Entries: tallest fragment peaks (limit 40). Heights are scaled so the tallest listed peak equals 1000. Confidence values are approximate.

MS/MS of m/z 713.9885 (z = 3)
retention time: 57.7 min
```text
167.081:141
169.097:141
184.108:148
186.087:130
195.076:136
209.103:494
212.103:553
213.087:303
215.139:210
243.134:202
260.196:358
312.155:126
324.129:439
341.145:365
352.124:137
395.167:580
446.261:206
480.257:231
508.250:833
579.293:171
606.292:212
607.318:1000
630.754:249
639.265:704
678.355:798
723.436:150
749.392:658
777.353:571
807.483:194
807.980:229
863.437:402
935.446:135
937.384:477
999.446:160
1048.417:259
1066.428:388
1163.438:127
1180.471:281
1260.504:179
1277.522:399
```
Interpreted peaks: 260.196 (y2 +LK), 446.261 (y4 +GE), 606.292 (y5 +C(+57.02)), 777.353 (y7 +GN), 937.384 (y8 +C(+57.02)), 1066.428 (y9 +E), 1180.471 (y10 +N), 1277.522 (y11 +P), 639.265 (y11^2), 209.103 (b2 +AH), 324.129 (b3 +D), 395.167 (b4 +A), 508.250 (b5 +L), 607.318 (b6 +V), 678.355 (b7 +A), 749.392 (b8 +A), 863.437 (b9 +N), 1048.417 (y9-H2O), 1163.438 (y10-NH3), 1260.504 (y11-NH3), 630.754 (y11-NH3^2), 480.257 (a5), 184.108 (internal-NP-CO), 186.087 (internal-AN), 212.103 (internal-NP), 215.139 (internal-EL-CO), 243.134 (internal-EL), 341.145 (internal-PNE)
Best candidate: AHDALVAANPNEC(+57.02)GNC(+57.02)GELK
Probability correct: 99%
Modified residues: carbamidomethylation on C13 and carbamidomethylation on C16
Precursor error: -1.7 ppm
Matched intensity: 85%
Cleavages seen: 15 of 19
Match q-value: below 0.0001
Source protein: Large ribosomal subunit protein bL32 (rpmF, Q5LQJ7)
Location: 18-37
Species: Ruegeria pomeroyi
Precursor neutral mass: 2138.944 Da

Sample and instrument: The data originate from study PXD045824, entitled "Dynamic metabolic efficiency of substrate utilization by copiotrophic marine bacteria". Species listed for the study: Alteromonas macleodii and Ruegeria pomeroyi DSS-3. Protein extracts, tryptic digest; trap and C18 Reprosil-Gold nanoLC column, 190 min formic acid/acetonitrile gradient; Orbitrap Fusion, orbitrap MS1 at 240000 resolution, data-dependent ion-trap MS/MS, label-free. Experimental condition: strain: DSS-3; material: cells; medium: acetate. Proteolytic enzyme: trypsin. MS/MS acquired on Orbitrap Fusion.